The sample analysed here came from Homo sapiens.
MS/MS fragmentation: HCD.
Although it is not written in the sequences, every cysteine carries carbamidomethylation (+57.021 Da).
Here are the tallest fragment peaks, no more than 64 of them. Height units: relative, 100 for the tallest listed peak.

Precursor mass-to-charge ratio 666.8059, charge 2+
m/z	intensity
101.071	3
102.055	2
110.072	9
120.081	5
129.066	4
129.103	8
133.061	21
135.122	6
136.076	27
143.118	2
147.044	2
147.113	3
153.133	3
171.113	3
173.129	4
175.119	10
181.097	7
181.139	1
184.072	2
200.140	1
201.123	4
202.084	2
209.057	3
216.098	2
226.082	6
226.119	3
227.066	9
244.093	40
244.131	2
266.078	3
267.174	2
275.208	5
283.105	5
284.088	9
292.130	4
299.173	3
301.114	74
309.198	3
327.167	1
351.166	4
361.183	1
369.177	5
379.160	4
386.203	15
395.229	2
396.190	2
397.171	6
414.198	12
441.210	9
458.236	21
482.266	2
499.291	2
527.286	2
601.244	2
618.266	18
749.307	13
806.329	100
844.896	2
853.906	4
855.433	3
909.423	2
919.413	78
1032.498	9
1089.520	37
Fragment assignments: 175.119 is y1, 361.183 is y3, 458.236 is y4, 618.266 is y5, 749.307 is y6, 806.329 is y7, 919.413 is y8, 1032.498 is y9, 1089.520 is y10, 244.093 is b2, 301.114 is b3, 414.198 is b4, 527.286 is b5, 441.210 is y4-17, 601.244 is y5-17, 226.082 is b2-18, 227.066 is b2-17, 283.105 is b3-18, 284.088 is b3-17, 396.190 is b4-18, 397.171 is b4-17, 216.098 is a2, 386.203 is a4, 499.291 is a5, 143.118 is int(GL-28), 171.113 is int(GL), 299.173 is int(QGL), 101.071 is immonium Q, 102.055 is immonium E
Peptide: DQGLLGMCPGER, probability 99%
Modified residues: only the fixed ones; Calculated mass: 1331.5962 Da; Protein's organism: Homo sapiens; Precursor neutral mass: 1331.597 Da